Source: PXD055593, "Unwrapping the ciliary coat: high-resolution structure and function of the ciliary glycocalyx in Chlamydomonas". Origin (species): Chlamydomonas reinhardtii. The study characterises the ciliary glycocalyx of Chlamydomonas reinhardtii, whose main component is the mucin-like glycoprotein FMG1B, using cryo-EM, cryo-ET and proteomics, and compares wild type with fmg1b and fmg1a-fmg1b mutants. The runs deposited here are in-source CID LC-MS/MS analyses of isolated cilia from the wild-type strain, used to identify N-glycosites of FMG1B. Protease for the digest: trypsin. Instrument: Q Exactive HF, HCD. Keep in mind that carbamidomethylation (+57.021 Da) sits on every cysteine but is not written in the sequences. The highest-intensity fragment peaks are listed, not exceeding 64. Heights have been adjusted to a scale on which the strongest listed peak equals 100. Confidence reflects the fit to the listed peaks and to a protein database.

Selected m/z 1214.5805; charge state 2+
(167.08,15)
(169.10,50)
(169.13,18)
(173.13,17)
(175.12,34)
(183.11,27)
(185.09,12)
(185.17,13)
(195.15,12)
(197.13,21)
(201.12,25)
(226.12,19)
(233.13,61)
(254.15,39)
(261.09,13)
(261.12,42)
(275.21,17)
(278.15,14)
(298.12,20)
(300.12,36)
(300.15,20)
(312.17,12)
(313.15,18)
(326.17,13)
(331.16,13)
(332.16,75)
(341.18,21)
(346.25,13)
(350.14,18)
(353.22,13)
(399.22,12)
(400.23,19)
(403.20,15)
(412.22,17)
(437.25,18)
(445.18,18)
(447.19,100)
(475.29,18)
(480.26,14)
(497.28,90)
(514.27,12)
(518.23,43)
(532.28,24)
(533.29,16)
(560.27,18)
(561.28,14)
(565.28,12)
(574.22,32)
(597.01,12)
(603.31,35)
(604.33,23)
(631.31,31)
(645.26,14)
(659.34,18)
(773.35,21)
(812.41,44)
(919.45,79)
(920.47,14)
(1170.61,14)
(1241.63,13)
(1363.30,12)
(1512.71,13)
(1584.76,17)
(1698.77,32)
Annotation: 275.21 = y2+, 346.25 = y3+, 475.29 = y4+, 604.33 = y5+, 919.45 = y8+, 1512.71 = y13+, 1698.77 = y14+, 169.10 = b2+, 332.16 = b3+, 403.20 = b4+, 518.23 = b5+, 631.31 = b6+, 603.31 = a6+, 300.15 = int(ADL), 350.14 = int(YAD), 399.22 = int(ADLV), 445.18 = int(EPSM), 447.19 = int(PYAD), 514.27 = int(DLVW), 560.27 = int(PYADL), 574.22 = int(PSMEE), 645.26 = int(PSMEEA), 659.34 = int(PYADLV)
Assignment: APYADLVWFETSEPSMEEAKK [99%]
Modifications: none | Molecular formula: C110H162N24O36S | Theoretical neutral mass: 2427.1304 Da | Error: +6.6 ppm | Explained intensity: 44% | Backbone bonds with an ion: 12 of 20 | Precursor neutral mass: 2427.146 Da | Order not fixed by the main ion series: A1-P2, F9-E13, P14-M16